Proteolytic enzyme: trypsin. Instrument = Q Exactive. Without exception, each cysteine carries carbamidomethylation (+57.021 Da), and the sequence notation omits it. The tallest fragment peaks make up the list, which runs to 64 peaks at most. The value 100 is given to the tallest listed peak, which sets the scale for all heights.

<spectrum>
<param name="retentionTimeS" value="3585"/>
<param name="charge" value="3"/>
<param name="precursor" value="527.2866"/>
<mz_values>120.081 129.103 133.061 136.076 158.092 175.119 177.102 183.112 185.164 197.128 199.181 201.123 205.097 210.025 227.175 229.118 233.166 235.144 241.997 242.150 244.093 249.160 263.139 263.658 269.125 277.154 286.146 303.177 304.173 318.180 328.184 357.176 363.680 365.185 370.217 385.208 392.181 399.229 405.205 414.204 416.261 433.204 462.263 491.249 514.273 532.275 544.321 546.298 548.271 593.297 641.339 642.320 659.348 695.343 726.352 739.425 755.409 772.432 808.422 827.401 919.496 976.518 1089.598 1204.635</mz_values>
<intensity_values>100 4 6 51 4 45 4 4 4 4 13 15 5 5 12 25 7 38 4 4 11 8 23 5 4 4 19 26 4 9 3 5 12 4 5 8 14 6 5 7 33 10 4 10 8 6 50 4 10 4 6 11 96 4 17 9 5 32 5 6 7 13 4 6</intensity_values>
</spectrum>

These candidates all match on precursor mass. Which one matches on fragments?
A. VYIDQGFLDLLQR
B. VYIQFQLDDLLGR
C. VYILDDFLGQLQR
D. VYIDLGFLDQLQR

Which one? D, VYIDLGFLDQLQR. Ion types: b and y; matched: 7 for A, 3 for B, 7 for C and 13 for D.

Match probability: 99%
Matched peaks: 120.08 = F immonium, 136.08 = Y immonium, 158.09 = y1-NH3, 175.12 = y1, 177.10 = int GF-CO, 201.12 = int ID-CO, 205.10 = int GF, 229.12 = int ID, 235.14 = a2, 242.15 = int QL, 244.09 = int DQ, 249.16 = int YI-CO, 263.14 = b2, 277.15 = int YI, 303.18 = y2, 318.18 = int LGF, 357.18 = int LDQ, 392.18 = int YID, 416.26 = y3, 491.25 = b4, 544.32 = y4, 641.34 = y5-H2O, 642.32 = y5-NH3, 659.35 = y5, 755.41 = y6-NH3, 772.43 = y6, 808.42 = b7, 919.50 = y7, 976.52 = y8, 1089.60 = y9, 1204.64 = y10